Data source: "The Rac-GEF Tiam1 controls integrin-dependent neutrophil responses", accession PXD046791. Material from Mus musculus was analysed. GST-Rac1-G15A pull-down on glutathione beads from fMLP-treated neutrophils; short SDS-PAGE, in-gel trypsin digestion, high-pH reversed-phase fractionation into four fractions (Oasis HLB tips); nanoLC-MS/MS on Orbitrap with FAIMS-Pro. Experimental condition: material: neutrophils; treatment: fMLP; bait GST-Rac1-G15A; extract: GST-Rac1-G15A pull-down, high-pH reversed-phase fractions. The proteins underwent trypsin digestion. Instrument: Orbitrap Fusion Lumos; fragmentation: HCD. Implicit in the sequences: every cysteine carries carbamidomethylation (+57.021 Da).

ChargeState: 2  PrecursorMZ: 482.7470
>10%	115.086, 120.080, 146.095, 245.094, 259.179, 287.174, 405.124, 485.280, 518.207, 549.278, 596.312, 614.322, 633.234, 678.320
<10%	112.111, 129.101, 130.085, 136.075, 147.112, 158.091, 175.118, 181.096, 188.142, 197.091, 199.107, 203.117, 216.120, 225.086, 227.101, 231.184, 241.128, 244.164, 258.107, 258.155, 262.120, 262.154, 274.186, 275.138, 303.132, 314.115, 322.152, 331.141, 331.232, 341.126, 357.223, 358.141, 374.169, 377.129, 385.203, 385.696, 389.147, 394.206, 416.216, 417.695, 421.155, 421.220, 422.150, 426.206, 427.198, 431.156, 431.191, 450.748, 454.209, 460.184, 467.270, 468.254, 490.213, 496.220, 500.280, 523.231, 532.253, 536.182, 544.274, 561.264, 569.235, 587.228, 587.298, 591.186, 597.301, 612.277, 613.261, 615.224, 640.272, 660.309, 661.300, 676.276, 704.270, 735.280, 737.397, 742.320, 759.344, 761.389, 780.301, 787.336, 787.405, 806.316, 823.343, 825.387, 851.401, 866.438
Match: (+26)-LFEQVM(ox)R
Confidence in the match: 75%
Other possibilities: another sequence or form (confidence 25%)
Measured neutral mass: 963.479 Da
Matched peaks:
y5-CH4SO 614.322
a2 259.179
y5 678.320
y4-CH4SO 485.280
immonium F 120.080
b2 287.174
y4 549.278
y1 175.118
y3-CH4SO 357.223
y6-CH4SO 761.389
a1 112.111
y3 421.220
y5-H2O 660.309
b3 416.216
y2 322.152
y2-CH4SO 258.155
y4-NH3 532.253
b4 544.274
precursor-CH4SO^2 450.748
y5-NH3 661.300
y6 825.387
y1-NH3 158.091